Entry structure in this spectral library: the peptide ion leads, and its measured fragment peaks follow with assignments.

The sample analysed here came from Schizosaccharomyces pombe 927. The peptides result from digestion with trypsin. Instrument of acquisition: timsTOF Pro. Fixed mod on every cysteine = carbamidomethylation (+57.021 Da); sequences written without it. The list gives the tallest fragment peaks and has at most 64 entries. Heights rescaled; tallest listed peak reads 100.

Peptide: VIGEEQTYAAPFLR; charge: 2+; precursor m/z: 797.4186
```text
{260.113, 5}
{270.179, 16} [b3]
{279.191, 5}
{316.107, 5}
{317.118, 5}
{387.199, 5} [internal AAPF]
{399.222, 5} [b4]
{415.183, 7}
{423.179, 9}
{429.197, 14} [internal IGEE]
{444.174, 7} [internal GEEQ]
{455.189, 8}
{485.197, 7}
{515.298, 10} [y4-NH3]
{528.266, 11} [b5]
{532.323, 73} [y4]
{545.224, 14}
{567.291, 6}
{576.262, 5}
{588.226, 7}
{588.803, 5}
{593.261, 5}
{603.361, 62} [y5]
{613.266, 6}
{616.379, 7}
{624.312, 8}
{628.334, 9} [a6]
{656.325, 16} [b6]
{663.333, 6}
{664.274, 5}
{674.396, 100} [y6]
{682.343, 6} [y12-H2O++]
{682.832, 9} [y12-NH3++]
{691.270, 5}
{708.285, 5}
{715.451, 11}
{739.355, 7} [b7-H2O]
{739.376, 7} [y13-NH3++]
{739.870, 8}
{747.882, 11} [y13++]
{757.380, 16} [b7]
{763.380, 13}
{763.426, 6}
{772.390, 35}
{790.397, 5}
{834.351, 7}
{837.465, 56} [y7]
{903.425, 6} [b8-NH3]
{920.488, 5} [y8-H2O]
{931.519, 5}
{938.506, 20} [y8]
{939.509, 33}
{988.542, 14}
{1045.494, 5} [b10-NH3]
{1050.548, 5}
{1062.535, 5}
{1066.556, 8} [y9]
{1067.573, 13}
{1187.634, 8}
{1196.620, 7}
{1287.628, 9}
{1381.685, 9} [y12]
{1383.687, 5}
{1576.795, 19}
```
Conf.: confident

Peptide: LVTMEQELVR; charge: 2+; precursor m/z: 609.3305
```text
{213.160, 1} [b2]
{226.114, 1}
{233.092, 2}
{240.131, 2}
{257.155, 2}
{258.104, 2}
{296.202, 9} [b3-H2O]
{314.204, 3} [b3]
{314.216, 3}
{351.238, 1}
{352.116, 2}
{369.141, 2} [internal EQE-H2O]
{369.252, 2}
{387.152, 1} [internal EQE]
{387.271, 10} [y3]
{389.157, 2}
{399.238, 2}
{413.177, 1}
{429.247, 2}
{434.235, 3}
{453.231, 3}
{472.194, 3}
{482.230, 2}
{490.197, 5} [internal TMEQ]
{503.249, 3} [y8++]
{516.314, 16} [y4]
{516.336, 2}
{518.193, 5} [internal MEQE]
{543.777, 1} [y9-H2O++]
{556.199, 2}
{585.276, 1}
{591.242, 2}
{602.233, 1}
{603.282, 3}
{619.243, 7}
{627.360, 3}
{631.281, 2}
{644.373, 33} [y5]
{644.398, 3}
{732.328, 3}
{755.406, 7} [y6-H2O]
{756.388, 2} [y6-NH3]
{759.402, 1}
{773.387, 2}
{773.417, 58} [y6]
{773.901, 1}
{783.403, 1}
{887.435, 3} [y7-NH3]
{904.461, 41} [y7]
{904.490, 1}
{905.443, 6}
{906.486, 1}
{944.448, 2}
{961.466, 2}
{963.474, 4}
{987.487, 1} [y8-H2O]
{988.510, 2}
{1005.504, 100} [y8]
{1006.454, 1}
{1015.481, 2}
{1050.588, 1}
{1104.578, 2} [y9]
{1105.572, 5}
{1199.641, 10}
```
Conf.: confident

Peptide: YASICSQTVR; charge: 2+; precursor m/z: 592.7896
```text
{234.082, 13}
{235.112, 6} [b2]
{304.125, 8} [b3-H2O]
{305.079, 6}
{307.658, 11}
{330.147, 8}
{375.226, 5}
{376.133, 6}
{385.165, 11}
{389.232, 11}
{390.221, 10}
{408.706, 8}
{440.050, 6}
{441.171, 6}
{446.616, 17}
{450.655, 9}
{452.197, 9}
{469.223, 8}
{500.188, 8}
{502.319, 5}
{503.288, 6} [y4]
{514.628, 9}
{515.177, 6}
{516.757, 8}
{520.130, 7}
{535.787, 8}
{536.245, 7}
{537.144, 11}
{543.179, 6}
{548.276, 7}
{552.141, 6}
{554.143, 7}
{562.789, 10}
{570.247, 5}
{579.320, 11}
{584.287, 10} [parent-NH3++]
{612.279, 6}
{613.364, 6}
{642.324, 12}
{650.086, 9}
{666.371, 5}
{673.274, 10}
{690.258, 8}
{698.337, 7}
{700.577, 5}
{715.322, 6}
{750.356, 100} [y6]
{767.338, 9}
{791.333, 5}
{795.430, 6}
{814.482, 6}
{819.340, 14}
{820.411, 6}
{863.442, 12} [y7]
{897.447, 6}
{909.411, 5}
{932.469, 6} [y8-H2O]
{950.473, 38} [y8]
{971.379, 4}
{982.367, 4}
{1021.506, 5} [y9]
{1022.520, 9}
{1102.536, 6}
{1144.552, 5}
```
Conf.: confident

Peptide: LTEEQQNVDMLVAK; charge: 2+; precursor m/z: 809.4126
```text
{231.099, 11} [internal TE]
{241.081, 11}
{317.218, 17} [y3]
{318.117, 10}
{326.168, 19} [b3-H2O]
{328.189, 8}
{336.127, 8}
{344.182, 29} [b3]
{354.145, 12}
{360.132, 18}
{360.142, 21} [internal TEE]
{370.125, 8}
{377.169, 16}
{377.181, 9}
{387.158, 11}
{430.302, 40} [y4]
{440.177, 26}
{453.196, 11}
{459.230, 9} [internal VDML]
{460.188, 12} [internal NVDM]
{473.218, 22} [b4]
{473.232, 15}
{488.197, 12} [internal TEEQ]
{490.253, 11}
{492.252, 12}
{497.197, 16}
{524.286, 13}
{555.782, 8}
{561.341, 10} [y5]
{562.346, 18}
{569.235, 20}
{573.273, 11}
{582.266, 28}
{588.259, 13}
{601.288, 24} [b5]
{616.265, 25}
{620.312, 9}
{648.340, 13}
{676.365, 97} [y6]
{685.310, 9}
{692.323, 11}
{701.329, 16}
{702.857, 8}
{712.316, 9} [b6-NH3]
{729.338, 9} [b6]
{736.346, 9}
{744.356, 16} [y13-NH3++]
{753.858, 11}
{775.445, 31} [y7]
{776.434, 34}
{783.369, 9}
{800.404, 24} [parent-H2O++]
{800.432, 20}
{843.387, 21} [b7]
{889.483, 100} [y8]
{900.463, 20}
{943.484, 13}
{947.461, 13}
{1001.527, 16}
{1017.541, 31} [y9]
{1129.542, 9}
{1129.585, 13}
{1145.604, 32} [y10]
{1275.650, 11}
```
Conf.: confident